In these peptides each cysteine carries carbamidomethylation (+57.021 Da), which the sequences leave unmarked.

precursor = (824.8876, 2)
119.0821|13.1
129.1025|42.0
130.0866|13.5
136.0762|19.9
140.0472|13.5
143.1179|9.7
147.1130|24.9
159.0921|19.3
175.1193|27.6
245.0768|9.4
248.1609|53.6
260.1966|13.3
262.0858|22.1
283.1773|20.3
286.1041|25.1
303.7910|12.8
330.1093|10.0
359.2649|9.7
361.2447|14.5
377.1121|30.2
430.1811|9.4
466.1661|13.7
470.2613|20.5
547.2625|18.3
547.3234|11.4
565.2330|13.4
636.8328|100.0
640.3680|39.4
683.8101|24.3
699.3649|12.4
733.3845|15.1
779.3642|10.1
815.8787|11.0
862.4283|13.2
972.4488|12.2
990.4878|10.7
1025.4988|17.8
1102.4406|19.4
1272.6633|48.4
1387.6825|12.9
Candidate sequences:
- TCDPGKQEGEWITK (near certain, 99%)
Chemical formula: C70H109N19O25S | Calculated mass: 1647.7563 Da | Precursor mass error: +2.7 ppm | Measured neutral mass: 1647.761 Da | Residues whose order the peaks leave open: T1-C2, P4-K6, G9-E10
Matched peaks: y1-H2O 129.1025; y1-NH3 130.0866; y1 147.1130; immonium W 159.0921; y2 248.1609; b2 262.0858; int(PGK) 283.1773; y3 361.2447; b3 377.1121; y4 547.3234; y11 2+ 636.8328; y6 733.3845; precursor-H2O 2+ 815.8787; y7 862.4283; y8 990.4878; b10 1102.4406; y11 1272.6633; y12 1387.6825

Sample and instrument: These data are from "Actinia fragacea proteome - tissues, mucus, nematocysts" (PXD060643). Origin (species): Actinia fragacea. Sample conditions: extract: SDT buffer protein extract, trypsin digest. Proteolysis: trypsin. How were the spectra acquired? On Q Exactive HF, using HCD.